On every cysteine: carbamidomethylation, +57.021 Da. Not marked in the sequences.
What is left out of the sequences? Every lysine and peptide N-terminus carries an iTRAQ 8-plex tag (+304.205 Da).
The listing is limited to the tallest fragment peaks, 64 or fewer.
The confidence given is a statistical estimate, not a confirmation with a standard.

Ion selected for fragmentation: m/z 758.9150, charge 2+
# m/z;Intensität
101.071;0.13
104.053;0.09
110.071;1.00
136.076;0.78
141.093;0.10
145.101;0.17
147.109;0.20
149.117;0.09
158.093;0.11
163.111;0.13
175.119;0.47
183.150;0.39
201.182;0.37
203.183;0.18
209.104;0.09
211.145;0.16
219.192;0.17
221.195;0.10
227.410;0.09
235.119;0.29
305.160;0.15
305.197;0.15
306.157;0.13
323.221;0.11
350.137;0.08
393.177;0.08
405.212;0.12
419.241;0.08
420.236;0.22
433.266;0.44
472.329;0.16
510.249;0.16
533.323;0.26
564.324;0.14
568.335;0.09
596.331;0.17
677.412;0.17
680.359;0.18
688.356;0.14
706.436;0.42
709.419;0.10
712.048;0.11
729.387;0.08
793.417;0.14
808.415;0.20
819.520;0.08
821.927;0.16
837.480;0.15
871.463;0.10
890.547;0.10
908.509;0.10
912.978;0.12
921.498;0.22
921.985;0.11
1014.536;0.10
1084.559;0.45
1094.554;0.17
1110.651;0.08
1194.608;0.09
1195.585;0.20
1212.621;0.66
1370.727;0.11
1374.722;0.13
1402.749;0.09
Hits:
1) QYLQAVGMFR 0.99
Modified residues: only the fixed ones
Calculated monoisotopic mass: 1515.8175 Da
Mass error: -1.3 ppm
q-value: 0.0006
Annotation: immonium Q = 101.071, immonium M = 104.053, immonium Y = 136.076, y(1)-NH3 = 158.093, y(1) = 175.119, y(5)++ = 305.160, internal YLQ = 405.212, b(1) = 433.266, y(4) = 510.249, a(2) = 568.335, b(2) = 596.331, y(6) = 680.359, b(3) = 709.419, y(7) = 808.415, b(4) = 837.480, b(5) = 908.509, y(8) = 921.498, y(9) = 1084.559

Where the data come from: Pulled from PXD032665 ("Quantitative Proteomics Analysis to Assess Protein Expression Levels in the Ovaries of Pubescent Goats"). The biological source of the sample is Capra hircus. For digestion, trypsin was used. Instrument | Q Exactive HF.